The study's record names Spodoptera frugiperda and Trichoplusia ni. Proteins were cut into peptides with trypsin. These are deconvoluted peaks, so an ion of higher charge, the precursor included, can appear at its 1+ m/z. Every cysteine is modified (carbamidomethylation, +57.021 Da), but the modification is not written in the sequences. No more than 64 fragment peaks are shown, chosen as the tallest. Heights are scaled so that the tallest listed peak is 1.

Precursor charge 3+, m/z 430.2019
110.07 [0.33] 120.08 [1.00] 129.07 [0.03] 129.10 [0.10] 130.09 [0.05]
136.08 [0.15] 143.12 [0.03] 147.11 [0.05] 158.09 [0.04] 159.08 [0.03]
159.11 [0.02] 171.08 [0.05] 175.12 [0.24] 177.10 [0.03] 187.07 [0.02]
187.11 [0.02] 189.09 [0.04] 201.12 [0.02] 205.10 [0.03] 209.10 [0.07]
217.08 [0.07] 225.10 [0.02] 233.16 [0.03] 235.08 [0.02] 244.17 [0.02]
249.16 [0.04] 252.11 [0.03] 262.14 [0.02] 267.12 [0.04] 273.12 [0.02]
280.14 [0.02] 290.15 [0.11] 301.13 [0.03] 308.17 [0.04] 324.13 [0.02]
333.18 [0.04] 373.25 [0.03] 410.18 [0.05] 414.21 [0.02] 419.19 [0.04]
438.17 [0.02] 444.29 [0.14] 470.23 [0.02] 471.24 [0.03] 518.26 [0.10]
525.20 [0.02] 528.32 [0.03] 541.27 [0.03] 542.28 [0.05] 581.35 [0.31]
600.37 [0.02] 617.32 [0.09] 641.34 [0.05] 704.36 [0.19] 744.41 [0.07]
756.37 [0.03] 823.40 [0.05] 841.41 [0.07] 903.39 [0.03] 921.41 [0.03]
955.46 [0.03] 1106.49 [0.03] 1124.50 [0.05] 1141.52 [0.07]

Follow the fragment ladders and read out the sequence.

Precursor neutral mass is 1287.584 Da (m/z 430.2019, charge state 3+).

With water plus a proton (19.018) as the starting point, the y ladder from the C-terminus reads:
y1 175.12: +156.10 = R
y2 290.15: +115.03 = D
y3 419.19: +129.04 = E
y4 518.26: +99.07 = V
y5 617.32: +99.06 = V
y6 704.36: +87.04 = S
y7 841.41: +137.05 = H
y8 955.46: +114.05 = N
y? 1141.52: +186.06 = a gap, perhaps W, or A + D, or E + G
Step from the final y ion to the whole peptide (MH+): 147.07 = F

Together the steps give F{186.06}NHSVVEDR, with each open stretch written as its mass.

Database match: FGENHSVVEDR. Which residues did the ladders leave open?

GE accounts for the 186.06 gap (calc. 186.064).
Its calculated mass is 1287.584 Da, and the precursor gives 1287.584.

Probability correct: 99%
Interpreted peaks: 110.07 = Imm-H | 120.08 = Imm-F | 158.09 = y1-NH3 | 159.08 = GE-CO internal | 159.11 = SV-CO internal | 175.12 = y1 | 177.10 = a2 | 187.07 = GE internal | 187.11 = SV internal | 205.10 = b2 | 225.10 = HS internal | 252.11 = NH internal | 273.12 = y2-NH3 | 290.15 = y2 | 419.19 = y3 | 438.17 = GENH internal | 518.26 = y4 | 617.32 = y5 | 704.36 = y6 | 823.40 = y7-H2O | 841.41 = y7 | 955.46 = y8 | 1124.50 = y10-NH3 | 1141.52 = y10